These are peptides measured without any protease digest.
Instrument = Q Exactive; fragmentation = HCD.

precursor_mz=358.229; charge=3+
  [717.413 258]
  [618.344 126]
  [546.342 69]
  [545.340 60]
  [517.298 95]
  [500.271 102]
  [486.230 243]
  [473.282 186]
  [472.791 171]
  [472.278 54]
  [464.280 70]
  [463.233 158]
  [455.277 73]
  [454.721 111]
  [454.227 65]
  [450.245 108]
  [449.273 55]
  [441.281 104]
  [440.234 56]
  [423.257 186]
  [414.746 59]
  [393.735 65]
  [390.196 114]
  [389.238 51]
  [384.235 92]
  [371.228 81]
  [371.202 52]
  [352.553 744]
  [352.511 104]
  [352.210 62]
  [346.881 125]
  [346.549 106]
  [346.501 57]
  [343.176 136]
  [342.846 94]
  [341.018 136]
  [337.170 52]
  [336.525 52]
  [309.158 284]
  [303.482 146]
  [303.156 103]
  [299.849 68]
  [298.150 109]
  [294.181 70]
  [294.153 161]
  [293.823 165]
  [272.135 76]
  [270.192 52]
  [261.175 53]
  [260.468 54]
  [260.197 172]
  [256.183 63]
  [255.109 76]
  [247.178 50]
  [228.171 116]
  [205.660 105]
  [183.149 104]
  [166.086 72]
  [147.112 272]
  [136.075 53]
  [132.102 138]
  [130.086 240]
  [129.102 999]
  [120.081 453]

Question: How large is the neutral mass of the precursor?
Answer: 1071.665 Da, obtained as 3 × (m/z − 1.00728).

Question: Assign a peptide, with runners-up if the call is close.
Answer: KVKVTQELK, 99%

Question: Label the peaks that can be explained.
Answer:
129.102 → y1-H2O
352.553 → p-NH3 3+
147.112 → y1
717.413 → y6
130.086 → y1-NH3
423.257 → y7 2+
260.197 → y2
472.791 → y8 2+
618.344 → y5
228.171 → b2
500.271 → y4-NH3
517.298 → y4
371.228 → y3-H2O
455.277 → b8-NH3 2+
464.280 → y8-NH3 2+
414.746 → y7-NH3 2+
389.238 → y3